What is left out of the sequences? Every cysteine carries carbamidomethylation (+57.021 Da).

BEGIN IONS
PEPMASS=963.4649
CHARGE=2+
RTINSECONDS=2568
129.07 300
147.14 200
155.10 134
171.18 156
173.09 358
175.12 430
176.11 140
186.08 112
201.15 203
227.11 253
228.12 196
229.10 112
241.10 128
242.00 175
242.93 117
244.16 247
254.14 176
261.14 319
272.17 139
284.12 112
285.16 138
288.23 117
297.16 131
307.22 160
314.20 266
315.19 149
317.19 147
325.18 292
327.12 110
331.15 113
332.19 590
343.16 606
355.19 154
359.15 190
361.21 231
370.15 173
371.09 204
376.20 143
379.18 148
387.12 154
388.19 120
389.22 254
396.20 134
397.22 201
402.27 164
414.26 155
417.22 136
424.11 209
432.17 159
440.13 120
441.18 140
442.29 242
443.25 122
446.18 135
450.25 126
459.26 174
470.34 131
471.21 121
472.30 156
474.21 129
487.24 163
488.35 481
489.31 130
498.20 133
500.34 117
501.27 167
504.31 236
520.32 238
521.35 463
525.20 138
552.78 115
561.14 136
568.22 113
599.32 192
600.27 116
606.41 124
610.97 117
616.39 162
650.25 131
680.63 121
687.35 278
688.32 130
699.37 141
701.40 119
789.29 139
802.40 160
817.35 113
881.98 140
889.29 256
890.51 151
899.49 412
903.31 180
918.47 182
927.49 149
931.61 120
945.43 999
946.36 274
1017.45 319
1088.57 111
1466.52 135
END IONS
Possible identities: {"ATSTVTGGYAQSDAQGVANK": "99%"}
Calculated monoisotopic mass: 1924.9126 Da
Intensity explained: 32%
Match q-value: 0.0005
Measured neutral mass: 1924.915 Da
Specificity: one end was not made by the enzyme
Identified fragments: 147.14: y1 | 261.14: y2 | 332.19: y3 | 488.35: y5 | 616.39: y6 | 687.35: y7 | 802.40: y8 | 889.29: y9 | 1017.45: y10 | 1088.57: y11 | 173.09: b2 | 361.21: b4 | 561.14: b6 | 129.07: y1-H2O | 244.16: y2-NH3 | 314.20: y3-H2O | 414.26: y4-NH3 | 599.32: y6-NH3 | 155.10: b2-H2O | 343.16: b4-H2O | 442.29: b5-H2O | 432.17: a5 | 489.31: y5 isotope | 688.32: y7 isotope

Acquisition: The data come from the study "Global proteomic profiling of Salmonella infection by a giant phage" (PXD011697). The sample comes from Salmonella phage SPN3US. Sample details: material: cells; medium: M9CA medium with glucose. The peptides result from digestion with trypsin. Instrument: Orbitrap Fusion Lumos. Low-resolution MS/MS; allow 0.5 m/z on fragment masses.